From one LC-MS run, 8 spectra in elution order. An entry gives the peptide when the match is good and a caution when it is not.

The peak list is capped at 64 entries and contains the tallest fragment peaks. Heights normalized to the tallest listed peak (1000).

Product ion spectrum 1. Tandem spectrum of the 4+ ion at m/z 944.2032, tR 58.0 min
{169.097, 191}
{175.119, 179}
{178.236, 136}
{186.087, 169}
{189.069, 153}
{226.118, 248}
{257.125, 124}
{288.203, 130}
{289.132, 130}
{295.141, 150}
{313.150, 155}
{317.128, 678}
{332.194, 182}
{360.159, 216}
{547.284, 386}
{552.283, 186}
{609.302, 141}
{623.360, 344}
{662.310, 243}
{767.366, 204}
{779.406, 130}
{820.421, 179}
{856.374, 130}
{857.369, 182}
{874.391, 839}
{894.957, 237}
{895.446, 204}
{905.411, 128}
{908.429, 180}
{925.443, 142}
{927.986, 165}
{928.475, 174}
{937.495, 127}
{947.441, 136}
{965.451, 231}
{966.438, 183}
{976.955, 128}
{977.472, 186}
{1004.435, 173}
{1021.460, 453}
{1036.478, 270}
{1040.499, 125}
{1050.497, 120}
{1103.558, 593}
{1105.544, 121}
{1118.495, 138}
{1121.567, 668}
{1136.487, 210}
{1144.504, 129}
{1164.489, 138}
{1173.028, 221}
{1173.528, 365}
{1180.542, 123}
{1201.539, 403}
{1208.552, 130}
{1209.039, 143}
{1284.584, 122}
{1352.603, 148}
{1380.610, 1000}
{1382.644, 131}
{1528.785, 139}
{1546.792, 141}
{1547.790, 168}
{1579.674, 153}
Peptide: GSPGSIQGTPC[Carbamidomethyl]PGTQLGPQPAASPSQLPADQS[Phospho]PHTLR picked at isotope +1
Estimated confidence: low, 60%
Peak annotations: [(175.119, "y1"), (288.203, "y2"), (552.283, "y10-H3PO4^2"), (609.302, "b7-H2O"), (623.360, "y5"), (767.366, "b9-H2O"), (927.986, "y18-H3PO4^2"), (976.955, "y18^2"), (1103.558, "y10-H3PO4"), (1201.539, "y10"), (1528.785, "y14-H3PO4")]

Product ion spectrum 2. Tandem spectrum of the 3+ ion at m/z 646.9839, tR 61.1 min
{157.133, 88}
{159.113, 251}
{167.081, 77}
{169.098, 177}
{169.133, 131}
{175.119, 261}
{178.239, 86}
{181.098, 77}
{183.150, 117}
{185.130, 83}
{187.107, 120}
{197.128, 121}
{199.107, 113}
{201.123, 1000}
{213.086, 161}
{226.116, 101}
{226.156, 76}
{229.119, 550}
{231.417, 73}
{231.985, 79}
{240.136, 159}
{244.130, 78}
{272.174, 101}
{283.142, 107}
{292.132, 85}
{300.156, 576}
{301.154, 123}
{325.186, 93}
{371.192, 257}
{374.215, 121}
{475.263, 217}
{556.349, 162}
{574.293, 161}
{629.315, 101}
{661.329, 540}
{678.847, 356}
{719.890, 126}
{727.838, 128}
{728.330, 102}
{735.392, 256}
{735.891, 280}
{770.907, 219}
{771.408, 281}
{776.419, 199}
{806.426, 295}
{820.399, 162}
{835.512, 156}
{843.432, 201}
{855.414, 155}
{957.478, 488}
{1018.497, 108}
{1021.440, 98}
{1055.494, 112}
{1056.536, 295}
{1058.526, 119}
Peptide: DLAALGDKVNS[Phospho]LGETAQR picked at isotope +1
Estimated confidence: very high, 99%
Peak annotations: [(157.133, "internal LA-CO"), (175.119, "y1"), (185.130, "internal LA"), (201.123, "a2"), (229.119, "b2"), (244.130, "internal DK"), (300.156, "b3"), (371.192, "b4"), (374.215, "y3"), (475.263, "y4"), (661.329, "y6"), (678.847, "y13-H3PO4^2"), (727.838, "y13^2"), (735.392, "y14-H3PO4^2"), (735.891, "y14-H3PO4^2+i"), (770.907, "y15-H3PO4^2"), (771.408, "y15-H3PO4^2+i"), (806.426, "y16-H3PO4^2"), (843.432, "y8-H3PO4"), (855.414, "y16^2"), (957.478, "y9-H3PO4"), (1056.536, "y10-H3PO4")]

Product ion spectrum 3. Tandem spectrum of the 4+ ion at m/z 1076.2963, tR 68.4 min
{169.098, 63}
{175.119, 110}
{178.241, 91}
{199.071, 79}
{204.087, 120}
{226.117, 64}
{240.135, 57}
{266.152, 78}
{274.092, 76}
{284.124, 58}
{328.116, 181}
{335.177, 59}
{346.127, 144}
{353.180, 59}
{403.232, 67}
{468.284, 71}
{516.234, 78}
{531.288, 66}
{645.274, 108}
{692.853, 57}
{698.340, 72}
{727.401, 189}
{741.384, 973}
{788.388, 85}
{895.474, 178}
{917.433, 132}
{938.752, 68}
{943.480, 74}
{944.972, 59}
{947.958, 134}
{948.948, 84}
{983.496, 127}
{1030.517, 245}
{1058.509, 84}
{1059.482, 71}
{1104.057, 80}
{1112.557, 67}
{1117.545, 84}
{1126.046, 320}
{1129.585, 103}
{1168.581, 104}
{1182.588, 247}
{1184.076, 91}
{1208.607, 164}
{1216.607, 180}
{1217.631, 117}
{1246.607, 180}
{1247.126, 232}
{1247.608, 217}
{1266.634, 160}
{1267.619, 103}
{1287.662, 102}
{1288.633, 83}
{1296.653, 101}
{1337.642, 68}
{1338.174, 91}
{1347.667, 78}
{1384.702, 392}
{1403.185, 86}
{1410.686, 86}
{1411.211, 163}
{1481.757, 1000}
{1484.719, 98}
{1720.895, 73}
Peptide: DTELGEKPLPADASEQGRPSTAIQVTQPPASVLEQEQVER picked at isotope +1
Estimated confidence: moderate, 80%
Not ruled out: DTELGEKPLPADASEQGRPSTAIQ[Deamidated]VTQPPASVLEQEQVER, very low, 5%
Peak annotations, taking the likeliest candidate: [(169.098, "internal PA"), (175.119, "y1"), (199.071, "b2-H2O"), (226.117, "internal QP"), (266.152, "y4^2"), (284.124, "internal PAD"), (328.116, "b3-H2O"), (346.127, "b3"), (353.180, "internal PPAS"), (403.232, "y3"), (468.284, "internal EKPL"), (516.234, "b5"), (531.288, "y4"), (645.274, "b6"), (692.853, "y12^2"), (741.384, "y13^2"), (788.388, "y6"), (917.433, "y7"), (947.958, "b18^2"), (983.496, "b9"), (1030.517, "y8"), (1112.557, "y9-NH3"), (1117.545, "b22-NH3^2"), (1126.046, "b22^2"), (1129.585, "y9"), (1182.588, "b23^2"), (1216.607, "y10"), (1246.607, "b24^2"), (1266.634, "b12"), (1287.662, "y11"), (1337.642, "b13"), (1338.174, "b26-NH3^2"), (1384.702, "y12"), (1410.686, "b27^2"), (1481.757, "y13")]

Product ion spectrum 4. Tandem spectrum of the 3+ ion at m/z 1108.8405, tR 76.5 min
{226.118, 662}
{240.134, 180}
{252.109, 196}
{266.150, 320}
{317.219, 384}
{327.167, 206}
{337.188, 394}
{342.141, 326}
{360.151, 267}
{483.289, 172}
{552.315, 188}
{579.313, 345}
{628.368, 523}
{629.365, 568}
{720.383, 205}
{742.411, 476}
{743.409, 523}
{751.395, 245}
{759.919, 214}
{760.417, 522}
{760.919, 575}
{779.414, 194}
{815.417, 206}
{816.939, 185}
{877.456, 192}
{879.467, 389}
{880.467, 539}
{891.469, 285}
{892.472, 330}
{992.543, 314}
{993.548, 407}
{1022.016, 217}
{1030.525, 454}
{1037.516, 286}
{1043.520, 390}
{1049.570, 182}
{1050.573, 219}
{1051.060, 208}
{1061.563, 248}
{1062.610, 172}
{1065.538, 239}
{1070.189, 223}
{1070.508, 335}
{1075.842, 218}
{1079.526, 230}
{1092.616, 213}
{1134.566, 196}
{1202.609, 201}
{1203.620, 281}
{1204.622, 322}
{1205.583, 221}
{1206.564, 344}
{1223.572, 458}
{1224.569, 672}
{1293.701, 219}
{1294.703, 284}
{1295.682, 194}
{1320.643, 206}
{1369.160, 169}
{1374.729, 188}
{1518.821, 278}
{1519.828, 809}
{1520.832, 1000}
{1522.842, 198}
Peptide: unknown

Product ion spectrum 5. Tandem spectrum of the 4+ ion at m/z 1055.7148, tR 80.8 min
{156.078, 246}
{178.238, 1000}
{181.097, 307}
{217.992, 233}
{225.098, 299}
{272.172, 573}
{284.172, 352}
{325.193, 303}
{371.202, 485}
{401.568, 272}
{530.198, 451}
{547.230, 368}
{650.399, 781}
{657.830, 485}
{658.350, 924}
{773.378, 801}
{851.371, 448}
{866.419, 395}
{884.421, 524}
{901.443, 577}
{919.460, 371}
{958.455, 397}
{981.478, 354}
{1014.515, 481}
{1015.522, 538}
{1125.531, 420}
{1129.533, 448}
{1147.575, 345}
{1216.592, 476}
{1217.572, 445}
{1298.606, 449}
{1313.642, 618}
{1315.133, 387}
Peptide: QS[Phospho]PDHPT[Phospho]LGASVLHITEN[Deamidated]GPTEVDYSPSDIQDSSLSHK
Estimated confidence: low, 50%
Not ruled out: QS[Phospho]PDHPTLGASVLHITENGPTEVDYS[Phospho]PSDIQDSSLSHK picked at isotope +1, very low, 15%
Peak annotations, taking the likeliest candidate: [(284.172, "y2"), (371.202, "y3"), (547.230, "b5-H3PO4"), (658.350, "y6"), (773.378, "y7"), (884.421, "y8-NH3"), (901.443, "y8"), (1014.515, "y9"), (1015.522, "y9+i"), (1129.533, "y10"), (1216.592, "y11"), (1313.642, "y12")]

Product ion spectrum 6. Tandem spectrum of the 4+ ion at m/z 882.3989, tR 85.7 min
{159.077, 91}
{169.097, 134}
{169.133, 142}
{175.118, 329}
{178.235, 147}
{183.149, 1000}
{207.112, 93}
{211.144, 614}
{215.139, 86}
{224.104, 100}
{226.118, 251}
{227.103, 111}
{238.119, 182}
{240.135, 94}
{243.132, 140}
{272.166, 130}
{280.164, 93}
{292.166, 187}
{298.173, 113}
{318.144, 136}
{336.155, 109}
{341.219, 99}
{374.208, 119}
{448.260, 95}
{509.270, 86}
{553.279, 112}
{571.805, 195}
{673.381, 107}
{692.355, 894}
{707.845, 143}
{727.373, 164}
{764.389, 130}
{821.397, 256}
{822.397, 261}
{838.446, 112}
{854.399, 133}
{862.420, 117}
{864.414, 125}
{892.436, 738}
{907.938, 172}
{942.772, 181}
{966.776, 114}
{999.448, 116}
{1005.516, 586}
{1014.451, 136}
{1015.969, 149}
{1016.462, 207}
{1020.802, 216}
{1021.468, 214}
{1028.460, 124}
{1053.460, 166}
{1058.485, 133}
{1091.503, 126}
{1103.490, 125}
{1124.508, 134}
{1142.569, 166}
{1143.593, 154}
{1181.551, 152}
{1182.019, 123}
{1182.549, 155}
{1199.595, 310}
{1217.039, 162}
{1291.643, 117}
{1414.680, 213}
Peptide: ASPLYATYKADS[Phospho]FSEGDDLSQGHLAEPC[Carbamidomethyl]FLR picked at isotope +1
Estimated confidence: low, 55%
Not ruled out: ASPLYAT[Phospho]YKADSFSEGDDLSQGHLAEPC[Carbamidomethyl]FLR picked at isotope +1, very low, 10%; ASPLYATYKADSFS[Phospho]EGDDLSQGHLAEPC[Carbamidomethyl]FLR picked at isotope +1, very low, 5%; ASPLY[Phospho]ATYKADSFSEGDDLSQGHLAEPC[Carbamidomethyl]FLR picked at isotope +1, very low, 5%
Peak annotations, taking the likeliest candidate: [(159.077, "b2"), (175.118, "y1"), (238.119, "b3-H2O"), (318.144, "internal YAT-H2O"), (336.155, "internal YAT"), (374.208, "internal PLY"), (692.355, "y5"), (707.845, "y12^2"), (764.389, "y13^2"), (821.397, "y6"), (822.397, "y6+i"), (892.436, "y7"), (907.938, "y16^2"), (1005.516, "y8"), (1015.969, "y18^2"), (1016.462, "y18^2+i"), (1142.569, "y9"), (1182.549, "y10-NH3"), (1199.595, "y10"), (1217.039, "y22-H3PO4^2"), (1414.680, "y12")]

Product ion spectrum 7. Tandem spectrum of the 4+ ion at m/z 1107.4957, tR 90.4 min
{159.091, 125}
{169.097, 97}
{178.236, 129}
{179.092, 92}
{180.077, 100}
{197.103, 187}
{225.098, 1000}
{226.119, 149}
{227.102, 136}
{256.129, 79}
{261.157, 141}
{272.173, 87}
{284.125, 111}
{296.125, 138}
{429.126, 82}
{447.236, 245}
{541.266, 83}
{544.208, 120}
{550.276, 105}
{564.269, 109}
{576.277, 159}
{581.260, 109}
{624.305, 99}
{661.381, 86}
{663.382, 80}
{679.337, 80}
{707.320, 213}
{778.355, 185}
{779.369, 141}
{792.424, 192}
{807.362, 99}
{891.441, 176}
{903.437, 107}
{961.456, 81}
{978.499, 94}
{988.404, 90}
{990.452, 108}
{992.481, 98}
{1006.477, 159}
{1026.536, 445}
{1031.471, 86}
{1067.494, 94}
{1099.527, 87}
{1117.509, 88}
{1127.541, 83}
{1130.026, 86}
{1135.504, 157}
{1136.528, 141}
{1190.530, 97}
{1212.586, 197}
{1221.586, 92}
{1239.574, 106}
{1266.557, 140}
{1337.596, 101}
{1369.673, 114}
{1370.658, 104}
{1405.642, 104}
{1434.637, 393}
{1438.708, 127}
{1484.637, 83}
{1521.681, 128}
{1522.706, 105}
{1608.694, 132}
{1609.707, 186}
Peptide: HSPGEITGPGGHFMTSDSS[Phospho]LTKSPESLSSPAMEDLAMEWGGK picked at isotope +1
Estimated confidence: high, 90%
Peak annotations: [(159.091, "Imm-W"), (169.097, "internal PA"), (197.103, "a2"), (225.098, "b2"), (227.102, "internal PE"), (256.129, "internal TGP"), (261.157, "y3"), (284.125, "internal PGE"), (447.236, "y4"), (544.208, "internal PAMED"), (564.269, "b12^2"), (576.277, "y5"), (707.320, "y6"), (778.355, "y7"), (779.369, "b8"), (891.441, "y8"), (990.452, "b11"), (1006.477, "y9"), (1099.527, "a12"), (1117.509, "y10-H2O"), (1127.541, "b12"), (1135.504, "y10"), (1266.557, "y11"), (1337.596, "y12"), (1405.642, "b14"), (1434.637, "y13"), (1521.681, "y14"), (1608.694, "y15"), (1609.707, "y15+i")]

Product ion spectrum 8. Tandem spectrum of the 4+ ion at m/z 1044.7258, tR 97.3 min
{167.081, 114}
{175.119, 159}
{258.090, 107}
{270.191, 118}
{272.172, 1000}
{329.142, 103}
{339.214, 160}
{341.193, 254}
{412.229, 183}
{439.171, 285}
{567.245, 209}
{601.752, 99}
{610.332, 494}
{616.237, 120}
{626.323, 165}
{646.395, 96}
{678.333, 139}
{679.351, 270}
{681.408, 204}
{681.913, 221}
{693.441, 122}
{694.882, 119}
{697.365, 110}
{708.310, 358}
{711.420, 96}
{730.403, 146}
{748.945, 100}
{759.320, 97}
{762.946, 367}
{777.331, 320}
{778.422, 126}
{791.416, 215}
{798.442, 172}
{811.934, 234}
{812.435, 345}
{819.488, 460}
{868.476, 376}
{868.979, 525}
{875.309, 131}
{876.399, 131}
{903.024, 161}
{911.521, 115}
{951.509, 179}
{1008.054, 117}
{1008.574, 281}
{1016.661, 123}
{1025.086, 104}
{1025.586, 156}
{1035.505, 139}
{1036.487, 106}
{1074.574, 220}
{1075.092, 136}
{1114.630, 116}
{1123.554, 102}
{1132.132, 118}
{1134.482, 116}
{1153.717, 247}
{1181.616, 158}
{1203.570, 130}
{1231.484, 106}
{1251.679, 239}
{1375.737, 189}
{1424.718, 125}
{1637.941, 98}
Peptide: RLS[Phospho]LQLPILHHAYLPSIGGVDASC[Carbamidomethyl]VS[Phospho]PC[Carbamidomethyl]VS[Phospho]PTAS[Phospho]PR
Estimated confidence: high, 85%
Not ruled out: RLS[Phospho]LQLPILHHAYLPSIGGVDAS[Phospho]C[Carbamidomethyl]VSPC[Carbamidomethyl]VS[Phospho]PTAS[Phospho]PR, very low, 10%
Peak annotations, taking the likeliest candidate: [(175.119, "y1"), (258.090, "internal PC[Carbamidomethyl]"), (270.191, "b2"), (272.172, "y2"), (339.214, "b3-H3PO4"), (341.193, "y3-H3PO4"), (412.229, "y4-H3PO4"), (439.171, "y3"), (567.245, "y10-H3PO4^2"), (610.332, "y6-H3PO4"), (616.237, "y10^2"), (678.333, "b5"), (681.408, "b12-H3PO4^2"), (681.913, "b12-H3PO4^2+i"), (693.441, "b6-H3PO4"), (694.882, "b11^2"), (708.310, "y6"), (730.403, "b12^2"), (762.946, "b13-H3PO4^2"), (777.331, "y7-H3PO4"), (791.416, "b6"), (811.934, "b13^2"), (812.435, "b13^2+i"), (819.488, "b14-H3PO4^2"), (868.476, "b14^2"), (868.979, "b14^2+i"), (875.309, "y7"), (876.399, "y8-H3PO4"), (911.521, "b16-H3PO4^2"), (951.509, "b16-H2O^2"), (1008.054, "b17-H2O^2"), (1016.661, "b9-H3PO4"), (1025.086, "b19-H3PO4^2"), (1025.586, "b19-H3PO4^2+i"), (1114.630, "b9"), (1132.132, "b21-H3PO4^2"), (1153.717, "b10-H3PO4")]

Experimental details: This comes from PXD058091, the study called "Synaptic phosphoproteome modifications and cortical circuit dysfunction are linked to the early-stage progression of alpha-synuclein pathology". The sample comes from Mus musculus. Recorded for this sample: strain: C57; material: sensorimotor cortex homogenate; treatment: alpha-synuclein preformed fibrils; time: 3 months post-injection; extract: phosphopeptide enrichment (PolyMAC). Proteins were cut into peptides with trypsin. Instrument used: Orbitrap Fusion Lumos. Fragmentation used: HCD.